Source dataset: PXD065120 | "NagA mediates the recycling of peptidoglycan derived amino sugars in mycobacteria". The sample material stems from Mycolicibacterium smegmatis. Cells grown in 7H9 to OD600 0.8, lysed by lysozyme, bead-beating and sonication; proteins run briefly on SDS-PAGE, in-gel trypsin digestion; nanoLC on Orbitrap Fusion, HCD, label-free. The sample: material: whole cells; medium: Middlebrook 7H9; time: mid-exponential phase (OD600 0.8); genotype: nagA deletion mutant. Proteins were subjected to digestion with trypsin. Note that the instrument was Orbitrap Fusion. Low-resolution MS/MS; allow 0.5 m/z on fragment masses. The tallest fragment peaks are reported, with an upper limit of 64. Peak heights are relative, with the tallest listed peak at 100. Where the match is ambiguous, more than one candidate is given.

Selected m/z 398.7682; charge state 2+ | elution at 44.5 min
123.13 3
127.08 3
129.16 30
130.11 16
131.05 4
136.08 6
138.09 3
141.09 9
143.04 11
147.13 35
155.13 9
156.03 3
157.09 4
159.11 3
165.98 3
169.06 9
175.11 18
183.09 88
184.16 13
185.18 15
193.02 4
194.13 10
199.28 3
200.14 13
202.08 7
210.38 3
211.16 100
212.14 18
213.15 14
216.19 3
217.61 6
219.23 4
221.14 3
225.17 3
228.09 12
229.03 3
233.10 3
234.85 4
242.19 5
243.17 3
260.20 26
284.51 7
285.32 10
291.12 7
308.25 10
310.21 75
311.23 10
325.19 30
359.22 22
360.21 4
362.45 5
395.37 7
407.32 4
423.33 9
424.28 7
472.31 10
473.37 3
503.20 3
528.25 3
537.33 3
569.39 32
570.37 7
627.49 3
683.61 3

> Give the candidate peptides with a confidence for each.
LNPLVIK, probability 0.99

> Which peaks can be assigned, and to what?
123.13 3 ?
127.08 3 ?
129.16 30 y1-18
130.11 16 ?
131.05 4 ?
136.08 6 ?
138.09 3 ?
141.09 9 ?
143.04 11 ?
147.13 35 y1
155.13 9 ?
156.03 3 ?
157.09 4 ?
159.11 3 ?
165.98 3 ?
169.06 9 ?
175.11 18 ?
183.09 88 ?
184.16 13 ?
185.18 15 ?
193.02 4 ?
194.13 10 ?
199.28 3 ?
200.14 13 a2
202.08 7 ?
210.38 3 ?
211.16 100 b2-17
212.14 18 ?
213.15 14 ?
216.19 3 ?
217.61 6 ?
219.23 4 ?
221.14 3 ?
225.17 3 ?
228.09 12 b2
229.03 3 ?
233.10 3 ?
234.85 4 ?
242.19 5 y2-18
243.17 3 ?
260.20 26 y2
284.51 7 ?
285.32 10 y5(2+)
291.12 7 ?
308.25 10 b3-17
310.21 75 ?
311.23 10 ?
325.19 30 b3
359.22 22 y3
360.21 4 y3 isotope
362.45 5 ?
395.37 7 ?
407.32 4 ?
423.33 9 ?
424.28 7 ?
472.31 10 y4
473.37 3 y4 isotope
503.20 3 ?
528.25 3 ?
537.33 3 b5
569.39 32 y5
570.37 7 y5 isotope
627.49 3 ?
683.61 3 ?

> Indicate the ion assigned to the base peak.
m/z 211.16 is identified as b2-17, representing the first 2 residues (LN), charge 1+ after loss of ammonia.

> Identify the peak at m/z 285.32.
The peak at m/z 285.32 belongs to y5(2+), i.e. the last 5 residues (PLVIK), charge 2+.

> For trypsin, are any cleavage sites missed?
Missed sites: 0.